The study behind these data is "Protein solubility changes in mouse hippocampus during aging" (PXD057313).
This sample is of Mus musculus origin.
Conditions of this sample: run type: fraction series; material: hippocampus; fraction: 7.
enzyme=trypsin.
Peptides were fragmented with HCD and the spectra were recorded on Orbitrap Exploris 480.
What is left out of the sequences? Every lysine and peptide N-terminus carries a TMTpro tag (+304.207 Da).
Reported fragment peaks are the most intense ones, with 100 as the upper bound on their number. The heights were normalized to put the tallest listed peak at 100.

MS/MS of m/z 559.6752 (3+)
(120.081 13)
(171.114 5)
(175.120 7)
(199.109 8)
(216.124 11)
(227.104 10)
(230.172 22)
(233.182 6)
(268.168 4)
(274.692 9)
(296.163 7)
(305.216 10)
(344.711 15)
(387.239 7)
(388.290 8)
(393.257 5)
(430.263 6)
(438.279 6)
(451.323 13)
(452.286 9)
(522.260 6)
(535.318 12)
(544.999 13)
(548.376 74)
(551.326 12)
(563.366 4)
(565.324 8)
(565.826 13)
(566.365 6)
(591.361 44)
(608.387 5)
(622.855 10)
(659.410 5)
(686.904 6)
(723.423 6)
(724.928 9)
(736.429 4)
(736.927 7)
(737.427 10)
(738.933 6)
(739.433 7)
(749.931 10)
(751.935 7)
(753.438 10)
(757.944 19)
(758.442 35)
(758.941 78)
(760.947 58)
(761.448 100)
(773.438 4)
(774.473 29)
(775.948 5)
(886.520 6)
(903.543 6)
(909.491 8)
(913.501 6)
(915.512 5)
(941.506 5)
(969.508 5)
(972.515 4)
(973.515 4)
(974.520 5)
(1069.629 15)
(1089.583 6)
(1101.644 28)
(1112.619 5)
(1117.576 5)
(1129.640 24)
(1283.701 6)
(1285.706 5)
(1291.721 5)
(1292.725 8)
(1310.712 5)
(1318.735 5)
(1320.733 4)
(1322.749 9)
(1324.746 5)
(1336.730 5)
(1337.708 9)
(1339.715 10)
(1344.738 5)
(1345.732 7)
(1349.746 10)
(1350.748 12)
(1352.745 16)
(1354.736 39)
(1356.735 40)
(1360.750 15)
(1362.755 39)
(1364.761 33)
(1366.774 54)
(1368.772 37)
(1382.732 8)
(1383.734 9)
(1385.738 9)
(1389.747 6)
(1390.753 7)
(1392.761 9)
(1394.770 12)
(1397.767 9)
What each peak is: y1 at 451.323; y2 at 548.376; y2^2 at 274.692; y4 at 774.473; y7 at 1069.629; y7^2 at 535.318; b1 at 452.286; b2 at 608.387; b5 at 903.543; b7 at 1129.640; b7^2 at 565.324; y3-H2O at 659.410; b2-NH3 at 591.361; b3-NH3^2 at 344.711; b5-NH3 at 886.520; b7-NH3 at 1112.619; a7 at 1101.644; internal PPT at 296.163; internal PPTPE at 522.260; imm F at 120.081; cleaved tag at 305.216
Likeliest peptide: FRPPTPEPK
Estimated probability: 95%
PTMs: only the fixed ones
Chemical formula: C66[13C]14H127N15[15N]4O19
Error: +7.8 ppm
Cleavages seen: 5 of 8
Observed mass: 1676.004 Da
Residues the ladder does not order: P3-T5, P6-E7